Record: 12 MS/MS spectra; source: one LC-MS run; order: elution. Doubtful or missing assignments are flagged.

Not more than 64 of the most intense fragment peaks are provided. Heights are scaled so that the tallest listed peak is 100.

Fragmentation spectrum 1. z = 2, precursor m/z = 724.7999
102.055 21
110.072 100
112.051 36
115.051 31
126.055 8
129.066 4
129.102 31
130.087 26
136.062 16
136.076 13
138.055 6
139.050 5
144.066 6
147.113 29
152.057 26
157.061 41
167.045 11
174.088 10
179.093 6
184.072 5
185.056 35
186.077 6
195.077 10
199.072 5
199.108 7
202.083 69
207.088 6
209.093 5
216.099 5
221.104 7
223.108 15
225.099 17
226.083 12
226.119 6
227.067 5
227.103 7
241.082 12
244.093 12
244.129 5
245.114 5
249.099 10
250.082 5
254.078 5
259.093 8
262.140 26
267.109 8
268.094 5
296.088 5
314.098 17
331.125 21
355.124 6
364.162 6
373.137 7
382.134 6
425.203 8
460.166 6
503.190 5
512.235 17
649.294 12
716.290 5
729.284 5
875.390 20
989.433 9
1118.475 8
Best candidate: SNEENPEHSYDK
Confidence: 0.99
Monoisotopic mass: 1447.5852 Da; Cleavages seen: 9 of 11
What each peak is: H immonium (110.072), b2 (202.083), b2-NH3 (185.056), y1-H2O (129.102), y1 (147.113), y1-NH3 (130.087), y2 (262.140), E immonium (102.055), b3 (331.125), y7 (875.390), y4 (512.235), int(HS) (225.099), b3-NH3 (314.098), Y immonium (136.076), int(EE-H2O) (241.082), y5 (649.294), int(NE) (244.093), int(NE-H2O) (226.083), int(EH-H2O) (249.099), a2 (174.088), y8 (989.433), int(EH) (267.109), y9 (1118.475), y3 (425.203), int(EE) (259.093), int(PE-CO) (199.108), int(PE) (227.103), int(NEE) (373.137), int(PEH) (364.162), int(NEE-H2O) (355.124), int(HS-H2O) (207.088), b4 (460.166), int(HSYD) (503.190), int(PE-H2O) (209.093), int(NE-CO) (216.099), precursor-NH3++ (716.290), y2-H2O (244.129), y2-NH3 (245.114), int(PEHSYD) (729.284), b2-H2O (184.072)

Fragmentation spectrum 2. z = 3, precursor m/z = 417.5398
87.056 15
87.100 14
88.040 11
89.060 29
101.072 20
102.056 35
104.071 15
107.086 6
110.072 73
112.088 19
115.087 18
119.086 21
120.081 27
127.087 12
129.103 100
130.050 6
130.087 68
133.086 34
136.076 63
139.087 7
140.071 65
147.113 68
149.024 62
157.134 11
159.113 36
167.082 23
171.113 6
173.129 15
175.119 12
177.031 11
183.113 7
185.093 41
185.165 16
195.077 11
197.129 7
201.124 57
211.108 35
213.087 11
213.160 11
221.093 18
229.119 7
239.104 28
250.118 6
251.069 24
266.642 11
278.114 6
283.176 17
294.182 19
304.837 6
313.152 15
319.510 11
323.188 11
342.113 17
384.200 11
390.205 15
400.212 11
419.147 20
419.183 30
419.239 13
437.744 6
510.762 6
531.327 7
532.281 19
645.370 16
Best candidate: ETM[Oxidation]DLNERVK
Confidence: 0.65
Not ruled out: another sequence or form (prob. 0.35)
What each peak is: y1-H2O (129.103), y1 (147.113), y1-NH3 (130.087), a1 (102.056), R-NH3 immonium (112.088), y5 (645.370), N immonium (87.056), b2-H2O (213.087), y5++ (323.188), D immonium (88.040), y4 (531.327), y8++ (510.762)

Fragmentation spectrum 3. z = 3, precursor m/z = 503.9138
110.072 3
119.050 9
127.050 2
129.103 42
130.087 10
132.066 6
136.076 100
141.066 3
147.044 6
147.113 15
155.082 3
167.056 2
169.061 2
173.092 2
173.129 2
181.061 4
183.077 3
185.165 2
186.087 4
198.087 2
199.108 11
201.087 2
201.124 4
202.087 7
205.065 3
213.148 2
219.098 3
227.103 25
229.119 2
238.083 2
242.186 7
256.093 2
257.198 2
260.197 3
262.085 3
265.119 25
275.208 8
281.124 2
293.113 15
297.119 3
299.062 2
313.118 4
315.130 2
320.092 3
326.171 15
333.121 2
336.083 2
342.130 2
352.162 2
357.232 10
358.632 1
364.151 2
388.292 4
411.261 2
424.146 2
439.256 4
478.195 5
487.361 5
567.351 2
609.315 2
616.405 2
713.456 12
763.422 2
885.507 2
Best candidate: YEANM[Oxidation]GDPEVLKK
Confidence: 0.99
Monoisotopic mass: 1508.7181 Da; Cleavages seen: 10 of 12
What each peak is: Y immonium (136.076), y1-H2O (129.103), int(PE) (227.103), a2 (265.119), y1 (147.113), b2 (293.113), int(PEV) (326.171), y6 (713.456), int(PE-CO) (199.108), y6++ (357.232), y1-NH3 (130.087), y2 (275.208), int(LK) (242.186), b4 (478.195), y4 (487.361), y3 (388.292), int(AN) (186.087), int(EV-CO) (201.124), int(PEVL) (439.256), int(M[Oxidation]G) (205.065), int(M[Oxidation]GD) (320.092), int(EAN-H2O) (297.119), int(NM[Oxidation]) (262.085), int(EA-H2O) (183.077), y2-H2O (257.198), int(EA-CO) (173.092), y5 (616.405), b3 (364.151), int(EV) (229.119), int(EA) (201.087), int(DPE) (342.130), int(PEVLK) (567.351), y8 (885.507), int(EAN) (315.130), y11++ (609.315), int(ANM[Oxidation]) (333.121)

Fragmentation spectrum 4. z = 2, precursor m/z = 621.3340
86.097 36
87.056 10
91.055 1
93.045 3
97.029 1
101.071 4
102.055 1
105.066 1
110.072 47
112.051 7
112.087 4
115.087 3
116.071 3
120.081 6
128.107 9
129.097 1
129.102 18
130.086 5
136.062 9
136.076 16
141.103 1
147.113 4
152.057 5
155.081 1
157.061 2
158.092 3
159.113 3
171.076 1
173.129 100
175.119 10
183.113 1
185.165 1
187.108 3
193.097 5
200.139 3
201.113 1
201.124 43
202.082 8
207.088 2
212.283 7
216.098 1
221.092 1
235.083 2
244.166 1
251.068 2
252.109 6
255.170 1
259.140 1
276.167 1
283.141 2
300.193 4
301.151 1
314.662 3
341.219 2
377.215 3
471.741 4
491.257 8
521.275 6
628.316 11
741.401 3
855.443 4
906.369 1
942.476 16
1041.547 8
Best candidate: SIVSNIHNTTR
Confidence: 0.99
Monoisotopic mass: 1240.6524 Da; Cleavages seen: 9 of 10
What each peak is: a2 (173.129), H immonium (110.072), b2 (201.124), L/I immonium (86.097), y8 (942.476), y5 (628.316), N immonium (87.056), y1 (175.119), y4 (491.257), int(SN) (202.082), y9 (1041.547), y9++ (521.275), int(HN) (252.109), b3 (300.193), y7 (855.443), R-NH3 immonium (112.087), y8++ (471.741), int(VS) (187.108), y5++ (314.662), y6 (741.401), int(VS-CO) (159.113), y3 (377.215), y1-NH3 (158.092), int(VSN-H2O) (283.141), b2-H2O (183.113), y2-NH3 (259.140), int(NT) (216.098), y2 (276.167), int(VSN) (301.151)

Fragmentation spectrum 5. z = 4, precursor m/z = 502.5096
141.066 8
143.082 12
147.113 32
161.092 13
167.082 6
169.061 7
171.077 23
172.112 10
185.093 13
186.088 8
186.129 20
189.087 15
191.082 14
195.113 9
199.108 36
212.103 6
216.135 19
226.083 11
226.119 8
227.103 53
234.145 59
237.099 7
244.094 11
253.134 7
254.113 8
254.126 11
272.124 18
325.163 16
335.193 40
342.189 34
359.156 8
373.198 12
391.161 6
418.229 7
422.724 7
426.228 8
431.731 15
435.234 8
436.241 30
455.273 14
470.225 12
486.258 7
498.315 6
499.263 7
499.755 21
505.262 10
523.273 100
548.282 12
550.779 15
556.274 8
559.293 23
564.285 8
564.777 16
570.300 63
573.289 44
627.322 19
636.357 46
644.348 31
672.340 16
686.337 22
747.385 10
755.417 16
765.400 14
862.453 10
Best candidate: ANRLDGKNEFPEISTTSK
Confidence: 0.99
Monoisotopic mass: 2006.0069 Da; Cleavages seen: 16 of 17
What each peak is: y5 (523.273), b5 (570.300), y2 (234.145), int(PE) (227.103), y6 (636.357), b10++ (573.289), y3 (335.193), int(PE-CO) (199.108), b3 (342.189), y1 (147.113), y4 (436.241), int(ST-H2O) (171.077), b12++ (686.337), b9++ (499.755), y2-H2O (216.135), b6 (627.322), b7 (755.417), b3-NH3 (325.163), b10-NH3++ (564.777), y8++ (431.731), int(ST) (189.087), y7 (765.400), b4 (455.273), int(ST-CO) (161.092), int(NE-H2O) (226.083), int(NE) (244.094), y8 (862.453), y7-H2O (747.385), y9++ (505.262), b8-H2O++ (426.228), b10-H2O++ (564.285), b8++ (435.234), b2 (186.088), int(NRLD) (499.263), b2-NH3 (169.061), y5-H2O++ (253.134), y4-H2O (418.229), y8-H2O++ (422.724), int(NEF) (391.161)

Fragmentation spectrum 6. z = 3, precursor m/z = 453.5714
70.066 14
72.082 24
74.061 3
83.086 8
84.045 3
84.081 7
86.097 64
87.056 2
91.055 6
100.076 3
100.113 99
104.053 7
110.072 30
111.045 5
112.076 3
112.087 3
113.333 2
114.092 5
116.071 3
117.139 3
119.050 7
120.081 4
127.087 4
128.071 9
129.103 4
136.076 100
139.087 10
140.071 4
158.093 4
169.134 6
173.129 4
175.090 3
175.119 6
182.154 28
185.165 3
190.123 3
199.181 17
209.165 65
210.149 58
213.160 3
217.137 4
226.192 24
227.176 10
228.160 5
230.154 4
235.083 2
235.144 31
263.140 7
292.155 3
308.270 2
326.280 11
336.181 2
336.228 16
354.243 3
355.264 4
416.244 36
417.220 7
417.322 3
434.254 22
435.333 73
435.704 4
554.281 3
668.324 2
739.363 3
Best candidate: YVLIMANHGGGAR
Confidence: 0.99
Monoisotopic mass: 1357.6925 Da; Cleavages seen: 7 of 12
What each peak is: Y immonium (136.076), L/I immonium (86.097), a2 (235.144), H immonium (110.072), V immonium (72.082), M immonium (104.053), b2 (263.140), y5 (417.220), y1 (175.119), y1-NH3 (158.093), y9++ (435.704), R-NH3 immonium (112.087), y6 (554.281), y8 (739.363), N immonium (87.056), y7 (668.324)

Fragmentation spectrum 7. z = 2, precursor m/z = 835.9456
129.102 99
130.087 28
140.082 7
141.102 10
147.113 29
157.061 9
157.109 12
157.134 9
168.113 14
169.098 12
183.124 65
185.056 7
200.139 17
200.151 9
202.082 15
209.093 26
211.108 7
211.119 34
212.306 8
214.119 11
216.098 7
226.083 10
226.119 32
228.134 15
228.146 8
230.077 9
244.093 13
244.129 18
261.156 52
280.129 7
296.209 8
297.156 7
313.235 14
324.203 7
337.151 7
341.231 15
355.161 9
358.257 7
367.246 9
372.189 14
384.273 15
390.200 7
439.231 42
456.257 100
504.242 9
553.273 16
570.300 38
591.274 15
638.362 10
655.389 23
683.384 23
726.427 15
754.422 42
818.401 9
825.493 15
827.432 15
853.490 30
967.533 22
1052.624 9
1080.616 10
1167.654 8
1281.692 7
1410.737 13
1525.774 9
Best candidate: RAIDNLAVNLSNENK
Confidence: 0.99
Monoisotopic mass: 1669.8747 Da; Cleavages seen: 13 of 14
What each peak is: b4 (456.257), y1-H2O (129.102), y2 (261.156), b7 (754.422), b4-NH3 (439.231), b5 (570.300), b2-NH3 (211.119), b8 (853.490), y1 (147.113), y1-NH3 (130.087), b6 (683.384), a6 (655.389), b9 (967.533), y2-NH3 (244.129), int(NL-CO) (200.139), b5-NH3 (553.273), a7 (726.427), precursor-NH3++ (827.432), a8 (825.493), b3 (341.231), int(SN) (202.082), int(NL) (228.134), y5 (591.274), y3-H2O (372.189), a3 (313.235), b13 (1410.737), int(NE) (244.093), int(VN) (214.119), b10 (1080.616), int(NE-H2O) (226.083), int(DN) (230.077), y4 (504.242), y7 (818.401), a10 (1052.624), a2 (200.151), b2 (228.146), b11 (1167.654), b3-NH3 (324.203), y3 (390.200), b12 (1281.692), int(NE-CO) (216.098)

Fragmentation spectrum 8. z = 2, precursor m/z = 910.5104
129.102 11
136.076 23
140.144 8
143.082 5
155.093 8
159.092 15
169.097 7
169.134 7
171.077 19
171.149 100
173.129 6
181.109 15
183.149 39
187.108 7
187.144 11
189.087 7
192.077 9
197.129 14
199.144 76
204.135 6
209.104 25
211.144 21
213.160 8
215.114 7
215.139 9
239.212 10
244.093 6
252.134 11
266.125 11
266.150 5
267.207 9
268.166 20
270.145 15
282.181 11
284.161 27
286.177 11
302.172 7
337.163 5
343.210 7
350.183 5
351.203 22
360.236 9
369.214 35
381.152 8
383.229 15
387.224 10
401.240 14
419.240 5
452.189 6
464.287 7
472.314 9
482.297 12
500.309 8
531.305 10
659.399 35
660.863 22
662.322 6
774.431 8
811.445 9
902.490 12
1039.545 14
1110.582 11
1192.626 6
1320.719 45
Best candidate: VVSTLPIAHQDWLRGK
Confidence: 0.99
Monoisotopic mass: 1819.0105 Da; Cleavages seen: 11 of 15
What each peak is: a2 (171.149), b2 (199.144), y11 (1320.719), int(LP-CO) (183.149), b4-H2O (369.214), y5 (659.399), int(STL-H2O) (284.161), int(AH) (209.104), y11++ (660.863), int(LP) (211.144), b3-H2O (268.166), int(ST-H2O) (171.077), W immonium (159.092), int(AH-CO) (181.109), int(VSTL) (401.240), y8 (1039.545), int(TL-H2O) (197.129), y7 (902.490), b5-H2O (482.297), int(PIA) (282.181), int(TL-CO) (187.144), y9 (1110.582), b3 (286.177), y1-H2O (129.102), int(HQ) (266.125), b4 (387.224), a5 (472.314), y14++ (811.445), y3 (360.236), int(TL) (215.139), int(HQD) (381.152), b5 (500.309), y6 (774.431), int(ST) (189.087), int(STL) (302.172), y3-NH3 (343.210), y2-NH3 (187.108), y2 (204.135), int(AHQD) (452.189), int(QD) (244.093), int(PIAHQD) (662.322), int(PIAH) (419.240), int(AHQ) (337.163)

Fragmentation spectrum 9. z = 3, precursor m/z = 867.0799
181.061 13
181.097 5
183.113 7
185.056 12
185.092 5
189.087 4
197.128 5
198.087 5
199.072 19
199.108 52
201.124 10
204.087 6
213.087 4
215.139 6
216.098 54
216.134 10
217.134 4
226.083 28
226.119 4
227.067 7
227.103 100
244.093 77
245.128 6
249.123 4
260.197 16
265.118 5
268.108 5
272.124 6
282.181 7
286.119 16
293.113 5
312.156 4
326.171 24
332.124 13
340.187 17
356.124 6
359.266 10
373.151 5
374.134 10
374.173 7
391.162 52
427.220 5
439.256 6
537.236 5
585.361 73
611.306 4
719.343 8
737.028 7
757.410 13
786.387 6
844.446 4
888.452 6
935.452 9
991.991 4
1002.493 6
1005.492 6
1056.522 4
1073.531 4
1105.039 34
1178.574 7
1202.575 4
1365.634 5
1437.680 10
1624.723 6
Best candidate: NEFPEISTTSKYEANMGDPEVLK
Confidence: 0.99
Monoisotopic mass: 2598.2159 Da; Cleavages seen: 14 of 22
What each peak is: int(PE) (227.103), b2 (244.093), y5 (585.361), a2 (216.098), int(PE-CO) (199.108), b3 (391.162), y20++ (1105.039), b2-H2O (226.083), int(PEV) (326.171), int(PEI) (340.187), y2 (260.197), y7 (757.410), int(SK) (216.134), y3 (359.266), int(IS) (201.124), b3-NH3 (374.134), y17++ (935.452), int(IS-H2O) (183.113), b2-NH3 (227.067), y20+++ (737.028), int(EFP) (374.173), y21++ (1178.574), y9 (1002.493), int(FP) (245.128), y8 (888.452), int(PEVL) (439.256), int(YE) (293.113), int(DP-CO) (185.092), b3-H2O (373.151), int(PEIS) (427.220), y12 (1365.634), int(YE-CO) (265.118), y11 (1202.575), int(ST) (189.087), int(DP) (213.087), int(FP-CO) (217.134), y10 (1073.531), y19++ (1056.522), y18++ (991.991)

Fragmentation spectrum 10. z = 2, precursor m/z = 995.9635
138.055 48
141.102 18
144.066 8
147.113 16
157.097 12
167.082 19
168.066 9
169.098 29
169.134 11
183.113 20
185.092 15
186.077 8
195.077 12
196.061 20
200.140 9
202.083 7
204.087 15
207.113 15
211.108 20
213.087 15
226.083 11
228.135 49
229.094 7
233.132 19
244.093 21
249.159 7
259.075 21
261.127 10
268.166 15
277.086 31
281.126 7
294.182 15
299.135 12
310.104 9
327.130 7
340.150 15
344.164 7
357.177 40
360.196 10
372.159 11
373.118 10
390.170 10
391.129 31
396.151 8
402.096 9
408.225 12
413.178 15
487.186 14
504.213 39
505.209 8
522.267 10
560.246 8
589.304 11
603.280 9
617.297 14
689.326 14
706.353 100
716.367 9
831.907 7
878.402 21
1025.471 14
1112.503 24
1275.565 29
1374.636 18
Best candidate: LNEM[Oxidation]IVYSFGDPSNNFK
Confidence: 0.99
Monoisotopic mass: 1989.9142 Da; Cleavages seen: 13 of 16
What each peak is: y6 (706.353), b2 (228.135), b3 (357.177), b4 (504.213), int(EM[Oxidation]) (277.086), int(NEM[Oxidation]) (391.129), y11 (1275.565), y10 (1112.503), y8 (878.402), int(NE) (244.093), int(EM[Oxidation]-H2O) (259.075), b2-NH3 (211.108), int(PS-H2O) (167.082), int(M[Oxidation]I-CO) (233.132), y12 (1374.636), y1 (147.113), int(DP) (213.087), int(PSNN) (413.178), int(PS) (185.092), y2 (294.182), b3-NH3 (340.150), y6-NH3 (689.326), b5 (617.297), y9 (1025.471), b4-NH3 (487.186), int(PS-CO) (157.097), int(PSN) (299.135), y3 (408.225), int(NE-H2O) (226.083), a5 (589.304), int(EM[Oxidation]I-H2O) (372.159), int(EM[Oxidation]I) (390.170), int(M[Oxidation]I) (261.127), int(M[Oxidation]IV) (360.196), int(NEM[Oxidation]-H2O) (373.118), y4 (522.267), a2 (200.140), b6 (716.367), int(PSNNF) (560.246), int(NN) (229.094), int(PSN-H2O) (281.126), int(SN) (202.083)

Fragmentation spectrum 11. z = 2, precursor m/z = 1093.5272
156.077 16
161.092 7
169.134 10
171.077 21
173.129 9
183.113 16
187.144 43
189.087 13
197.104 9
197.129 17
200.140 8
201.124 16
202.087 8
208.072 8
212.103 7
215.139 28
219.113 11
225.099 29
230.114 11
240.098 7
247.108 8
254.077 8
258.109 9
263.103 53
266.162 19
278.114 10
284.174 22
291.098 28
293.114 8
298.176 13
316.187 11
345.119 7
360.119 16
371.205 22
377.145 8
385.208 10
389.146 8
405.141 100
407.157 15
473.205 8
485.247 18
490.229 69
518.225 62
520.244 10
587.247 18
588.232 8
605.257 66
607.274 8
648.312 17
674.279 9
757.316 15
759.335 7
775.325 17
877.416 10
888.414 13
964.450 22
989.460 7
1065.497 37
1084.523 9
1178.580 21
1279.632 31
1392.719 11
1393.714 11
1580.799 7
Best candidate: no reliable match

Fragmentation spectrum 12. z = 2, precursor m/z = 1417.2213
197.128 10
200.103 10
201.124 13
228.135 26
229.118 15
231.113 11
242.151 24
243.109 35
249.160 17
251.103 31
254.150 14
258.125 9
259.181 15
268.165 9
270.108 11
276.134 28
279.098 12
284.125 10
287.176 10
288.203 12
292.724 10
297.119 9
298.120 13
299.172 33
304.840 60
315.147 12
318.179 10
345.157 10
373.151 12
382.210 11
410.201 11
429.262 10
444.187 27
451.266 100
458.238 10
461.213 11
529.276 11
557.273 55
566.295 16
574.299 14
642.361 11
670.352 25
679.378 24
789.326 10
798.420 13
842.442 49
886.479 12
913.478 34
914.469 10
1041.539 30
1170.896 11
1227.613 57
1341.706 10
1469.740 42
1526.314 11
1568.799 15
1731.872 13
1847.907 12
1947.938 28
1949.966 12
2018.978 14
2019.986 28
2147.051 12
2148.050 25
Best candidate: ALNAGFIQATDYVEIWQAYLDYLR
Confidence: 0.99
Monoisotopic mass: 2832.4123 Da; Cleavages seen: 16 of 23
What each peak is: y3 (451.266), y9 (1227.613), b6-NH3 (557.273), y6 (842.442), y11 (1469.740), int(NAG) (243.109), y7 (913.478), b3 (299.172), int(DY-CO) (251.103), y8 (1041.539), y15 (1947.938), y16 M+1 (2019.986), int(AGF) (276.134), int(LN) (228.135), y17 M+1 (2148.050), b7-NH3 (670.352), y5 (679.378), int(IQ) (242.151), y4 (566.295), int(VE) (229.118), y12 (1568.799), y16 (2018.978), b6 (574.299), b8-NH3 (798.420), int(VE-CO) (201.124), y13 (1731.872), int(WQ) (315.147), y2 (288.203), y17 (2147.051), int(DY) (279.098), b9 (886.479), b5-NH3 (410.201), int(QA) (200.103), int(GFI) (318.179)

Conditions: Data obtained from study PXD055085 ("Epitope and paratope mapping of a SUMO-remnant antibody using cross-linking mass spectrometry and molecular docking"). The study characterises a rabbit SUMO-remnant antibody that enriches peptides carrying the NQTGG remnant. It uses de novo sequencing of the antibody after digestion with different proteases, and cross-linking of the antibody with NQTGG-containing peptides, to map the paratope and key residues in the complementarity-determining regions. Proteolysis: trypsin. Precursor fragmentation: HCD.